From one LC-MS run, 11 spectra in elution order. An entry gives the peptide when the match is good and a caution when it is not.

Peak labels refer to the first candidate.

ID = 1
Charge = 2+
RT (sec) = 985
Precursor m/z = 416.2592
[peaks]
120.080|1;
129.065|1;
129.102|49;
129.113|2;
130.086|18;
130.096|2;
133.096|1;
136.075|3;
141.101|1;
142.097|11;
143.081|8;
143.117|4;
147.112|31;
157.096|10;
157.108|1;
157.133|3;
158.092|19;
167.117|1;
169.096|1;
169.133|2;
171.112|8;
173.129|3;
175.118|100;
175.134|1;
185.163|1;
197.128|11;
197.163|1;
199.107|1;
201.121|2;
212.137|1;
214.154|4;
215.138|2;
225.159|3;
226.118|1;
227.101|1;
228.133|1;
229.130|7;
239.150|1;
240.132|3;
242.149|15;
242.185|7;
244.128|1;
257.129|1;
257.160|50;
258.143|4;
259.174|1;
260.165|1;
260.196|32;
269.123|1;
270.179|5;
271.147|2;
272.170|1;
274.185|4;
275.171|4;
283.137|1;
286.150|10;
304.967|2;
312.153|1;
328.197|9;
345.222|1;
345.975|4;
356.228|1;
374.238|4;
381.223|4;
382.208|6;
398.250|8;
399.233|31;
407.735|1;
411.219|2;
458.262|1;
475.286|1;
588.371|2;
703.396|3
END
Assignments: -
Top hit: no peptide assigned

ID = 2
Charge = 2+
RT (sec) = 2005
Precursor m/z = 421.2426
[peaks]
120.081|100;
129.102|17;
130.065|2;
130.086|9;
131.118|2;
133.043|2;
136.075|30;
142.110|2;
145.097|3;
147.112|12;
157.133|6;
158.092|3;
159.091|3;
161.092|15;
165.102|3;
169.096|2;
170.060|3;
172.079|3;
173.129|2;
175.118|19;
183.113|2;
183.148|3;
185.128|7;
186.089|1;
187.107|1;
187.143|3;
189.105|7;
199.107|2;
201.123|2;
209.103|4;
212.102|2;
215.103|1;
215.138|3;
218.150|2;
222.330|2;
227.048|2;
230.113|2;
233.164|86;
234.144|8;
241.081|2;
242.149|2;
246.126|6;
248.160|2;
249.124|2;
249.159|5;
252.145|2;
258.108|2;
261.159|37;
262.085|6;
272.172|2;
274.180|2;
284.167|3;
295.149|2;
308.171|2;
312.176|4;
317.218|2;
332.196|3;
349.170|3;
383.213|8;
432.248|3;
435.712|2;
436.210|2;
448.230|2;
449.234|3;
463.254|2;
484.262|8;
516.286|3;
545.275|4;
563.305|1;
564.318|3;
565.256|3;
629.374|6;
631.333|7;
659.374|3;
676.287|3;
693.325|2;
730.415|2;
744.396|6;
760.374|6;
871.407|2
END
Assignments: -
Top hit: no peptide assigned

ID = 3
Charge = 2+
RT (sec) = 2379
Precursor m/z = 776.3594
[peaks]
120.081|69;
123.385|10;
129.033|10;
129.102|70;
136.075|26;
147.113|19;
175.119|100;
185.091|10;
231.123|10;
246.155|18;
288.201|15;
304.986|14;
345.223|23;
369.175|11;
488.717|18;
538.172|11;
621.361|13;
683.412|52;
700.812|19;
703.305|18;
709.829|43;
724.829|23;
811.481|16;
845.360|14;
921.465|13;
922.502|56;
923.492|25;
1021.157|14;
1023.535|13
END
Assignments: -
Top hit: unassigned

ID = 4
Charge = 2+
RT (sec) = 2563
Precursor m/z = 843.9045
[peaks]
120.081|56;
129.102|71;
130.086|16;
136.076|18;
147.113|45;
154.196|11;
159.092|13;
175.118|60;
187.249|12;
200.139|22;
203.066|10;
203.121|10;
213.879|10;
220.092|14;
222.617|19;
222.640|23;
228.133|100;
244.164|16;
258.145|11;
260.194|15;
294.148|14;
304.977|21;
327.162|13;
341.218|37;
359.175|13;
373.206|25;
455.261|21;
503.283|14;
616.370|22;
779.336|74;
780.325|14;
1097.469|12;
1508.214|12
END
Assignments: -
Top hit: unknown

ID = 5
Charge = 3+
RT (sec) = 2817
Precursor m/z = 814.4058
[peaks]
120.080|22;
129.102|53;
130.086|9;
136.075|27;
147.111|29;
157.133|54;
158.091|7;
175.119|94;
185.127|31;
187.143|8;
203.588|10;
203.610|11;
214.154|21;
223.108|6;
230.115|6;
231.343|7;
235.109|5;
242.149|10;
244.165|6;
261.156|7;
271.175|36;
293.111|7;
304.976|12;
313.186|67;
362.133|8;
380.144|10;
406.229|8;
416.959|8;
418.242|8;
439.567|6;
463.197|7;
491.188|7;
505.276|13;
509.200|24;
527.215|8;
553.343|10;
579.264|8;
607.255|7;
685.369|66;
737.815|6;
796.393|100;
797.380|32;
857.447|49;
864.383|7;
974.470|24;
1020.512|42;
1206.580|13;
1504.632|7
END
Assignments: -
Top hit: not identified

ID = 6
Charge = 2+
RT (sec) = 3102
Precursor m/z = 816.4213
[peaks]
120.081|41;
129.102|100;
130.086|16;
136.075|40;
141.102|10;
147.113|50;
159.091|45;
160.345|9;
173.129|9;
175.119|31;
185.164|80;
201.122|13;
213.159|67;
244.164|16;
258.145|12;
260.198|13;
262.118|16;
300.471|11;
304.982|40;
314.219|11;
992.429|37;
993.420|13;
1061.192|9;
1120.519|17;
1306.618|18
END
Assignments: {"147.11": "y1", "992.43": "y8", "1120.52": "y9", "213.16": "b2", "129.10": "y1-H2O", "130.09": "y1-NH3", "258.15": "y2-H2O", "185.16": "a2", "159.09": "imm(W)"}
Top hit: VIIWKEENGTWEK
How sure: very likely, 90%

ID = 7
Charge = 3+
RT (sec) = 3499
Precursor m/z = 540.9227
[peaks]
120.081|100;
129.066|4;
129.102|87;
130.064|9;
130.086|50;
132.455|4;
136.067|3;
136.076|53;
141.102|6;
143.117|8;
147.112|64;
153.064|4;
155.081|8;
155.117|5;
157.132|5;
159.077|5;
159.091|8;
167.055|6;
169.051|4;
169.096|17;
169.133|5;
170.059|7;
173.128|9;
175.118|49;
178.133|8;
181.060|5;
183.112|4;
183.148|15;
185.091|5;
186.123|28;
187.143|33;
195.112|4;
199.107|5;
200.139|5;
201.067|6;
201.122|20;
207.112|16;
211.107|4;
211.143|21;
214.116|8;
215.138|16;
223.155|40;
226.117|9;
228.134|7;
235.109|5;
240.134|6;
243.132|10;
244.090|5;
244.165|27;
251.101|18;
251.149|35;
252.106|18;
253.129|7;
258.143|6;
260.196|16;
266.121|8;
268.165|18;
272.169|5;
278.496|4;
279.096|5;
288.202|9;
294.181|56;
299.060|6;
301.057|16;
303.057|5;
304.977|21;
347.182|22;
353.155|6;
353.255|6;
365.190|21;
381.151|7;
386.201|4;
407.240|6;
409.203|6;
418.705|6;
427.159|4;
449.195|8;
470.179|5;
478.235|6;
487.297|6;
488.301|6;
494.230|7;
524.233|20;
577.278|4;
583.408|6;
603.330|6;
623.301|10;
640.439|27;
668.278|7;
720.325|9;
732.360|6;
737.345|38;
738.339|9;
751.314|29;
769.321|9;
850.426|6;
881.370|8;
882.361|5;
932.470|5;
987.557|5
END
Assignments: -
Top hit: no reliable match

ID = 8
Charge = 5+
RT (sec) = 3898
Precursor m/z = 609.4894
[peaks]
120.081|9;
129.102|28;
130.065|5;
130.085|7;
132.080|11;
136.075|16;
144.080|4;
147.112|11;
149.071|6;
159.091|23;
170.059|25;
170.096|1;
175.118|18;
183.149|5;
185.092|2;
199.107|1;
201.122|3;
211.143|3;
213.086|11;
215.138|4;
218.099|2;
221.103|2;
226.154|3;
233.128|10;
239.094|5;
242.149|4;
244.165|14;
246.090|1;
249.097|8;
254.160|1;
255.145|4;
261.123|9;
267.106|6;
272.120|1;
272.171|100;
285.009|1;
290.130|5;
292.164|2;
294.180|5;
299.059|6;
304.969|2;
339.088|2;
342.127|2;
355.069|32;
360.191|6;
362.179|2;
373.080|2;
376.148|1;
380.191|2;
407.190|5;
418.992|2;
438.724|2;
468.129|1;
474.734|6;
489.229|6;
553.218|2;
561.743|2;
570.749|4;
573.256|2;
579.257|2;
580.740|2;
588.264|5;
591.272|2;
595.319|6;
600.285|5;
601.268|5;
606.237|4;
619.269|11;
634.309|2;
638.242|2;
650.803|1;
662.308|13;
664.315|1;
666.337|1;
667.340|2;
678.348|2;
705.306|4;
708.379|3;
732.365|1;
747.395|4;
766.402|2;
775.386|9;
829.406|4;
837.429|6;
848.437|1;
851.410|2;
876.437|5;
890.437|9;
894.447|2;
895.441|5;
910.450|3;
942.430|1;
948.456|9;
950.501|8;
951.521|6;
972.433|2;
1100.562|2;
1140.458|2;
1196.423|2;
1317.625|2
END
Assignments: -
Top hit: no reliable match

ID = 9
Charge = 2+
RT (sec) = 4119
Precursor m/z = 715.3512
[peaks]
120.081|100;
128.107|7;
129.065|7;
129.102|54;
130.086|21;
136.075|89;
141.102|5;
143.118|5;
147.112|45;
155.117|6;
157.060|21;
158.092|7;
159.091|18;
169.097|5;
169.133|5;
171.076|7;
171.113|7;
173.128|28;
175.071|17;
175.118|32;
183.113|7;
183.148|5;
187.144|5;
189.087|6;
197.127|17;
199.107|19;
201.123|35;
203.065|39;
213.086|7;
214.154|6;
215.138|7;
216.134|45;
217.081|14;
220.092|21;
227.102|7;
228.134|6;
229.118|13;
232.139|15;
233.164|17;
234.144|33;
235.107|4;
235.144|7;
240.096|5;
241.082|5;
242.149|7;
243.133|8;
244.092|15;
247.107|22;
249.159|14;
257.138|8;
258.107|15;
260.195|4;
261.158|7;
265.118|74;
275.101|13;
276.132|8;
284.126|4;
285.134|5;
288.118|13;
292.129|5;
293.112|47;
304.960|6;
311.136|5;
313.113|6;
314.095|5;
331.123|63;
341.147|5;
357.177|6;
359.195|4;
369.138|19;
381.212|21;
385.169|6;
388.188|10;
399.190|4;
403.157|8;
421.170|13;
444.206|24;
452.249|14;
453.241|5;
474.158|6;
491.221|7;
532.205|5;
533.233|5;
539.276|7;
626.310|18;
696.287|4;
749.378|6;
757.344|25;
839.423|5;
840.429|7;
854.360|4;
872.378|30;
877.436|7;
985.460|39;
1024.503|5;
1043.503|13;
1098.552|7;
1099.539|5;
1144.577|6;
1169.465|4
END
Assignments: -
Top hit: none found
Some peaks fit a peptide that may have been co-isolated: SDQLLDMSSAFSK (2+), giving y1 147.11, b2 203.07, y2 234.14, b3 331.12, y3 381.21, b4 444.21, y4 452.25, y6 626.31, y8 872.38, y9 985.46, y10 1098.55

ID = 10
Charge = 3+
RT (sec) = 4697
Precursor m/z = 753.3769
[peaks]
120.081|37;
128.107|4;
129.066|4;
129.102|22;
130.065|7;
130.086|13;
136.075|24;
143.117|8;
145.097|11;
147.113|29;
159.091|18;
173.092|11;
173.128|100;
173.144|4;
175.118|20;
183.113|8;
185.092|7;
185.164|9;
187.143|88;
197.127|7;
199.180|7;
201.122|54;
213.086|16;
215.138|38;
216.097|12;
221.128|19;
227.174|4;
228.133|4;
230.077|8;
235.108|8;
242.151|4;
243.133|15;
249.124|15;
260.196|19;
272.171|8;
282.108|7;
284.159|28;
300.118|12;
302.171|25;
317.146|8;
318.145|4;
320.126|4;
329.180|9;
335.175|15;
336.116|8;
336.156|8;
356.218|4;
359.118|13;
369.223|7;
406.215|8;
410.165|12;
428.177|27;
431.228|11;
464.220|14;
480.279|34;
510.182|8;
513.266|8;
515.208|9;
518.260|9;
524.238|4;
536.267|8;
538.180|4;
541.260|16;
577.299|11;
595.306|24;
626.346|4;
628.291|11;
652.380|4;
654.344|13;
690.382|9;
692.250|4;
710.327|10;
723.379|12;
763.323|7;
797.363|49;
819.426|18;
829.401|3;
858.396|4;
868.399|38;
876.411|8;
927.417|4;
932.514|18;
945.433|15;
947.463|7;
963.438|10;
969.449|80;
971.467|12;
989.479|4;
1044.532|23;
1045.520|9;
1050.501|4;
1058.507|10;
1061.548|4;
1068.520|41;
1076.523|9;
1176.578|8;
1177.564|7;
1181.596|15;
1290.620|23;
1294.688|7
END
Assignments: -
Top hit: unassigned

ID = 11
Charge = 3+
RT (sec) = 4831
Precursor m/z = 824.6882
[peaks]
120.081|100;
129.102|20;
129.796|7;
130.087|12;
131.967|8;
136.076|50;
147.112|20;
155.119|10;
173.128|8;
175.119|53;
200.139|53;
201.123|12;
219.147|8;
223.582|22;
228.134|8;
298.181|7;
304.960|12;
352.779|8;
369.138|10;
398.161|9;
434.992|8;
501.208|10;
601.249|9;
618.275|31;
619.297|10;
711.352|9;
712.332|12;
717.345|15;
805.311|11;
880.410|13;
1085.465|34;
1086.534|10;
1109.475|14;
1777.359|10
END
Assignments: {"175.12": "y1", "618.28": "y5", "717.35": "y6", "880.41": "y7", "1109.48": "y9", "501.21": "b4", "711.35": "b6", "1085.47": "b9", "601.25": "y5-NH3", "120.08": "imm(F)", "136.08": "imm(Y)"}
Top hit: TDFHPLMDQFMNDYVEEANR
How sure: very likely, 90%

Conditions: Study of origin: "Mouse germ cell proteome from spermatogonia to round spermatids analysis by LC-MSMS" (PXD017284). Taxonomy: Mus musculus. The sample: material: male germ cells; fraction: fraction 2. Protease for the digest: trypsin. Spectra from Q Exactive HF, fragmentation method HCD.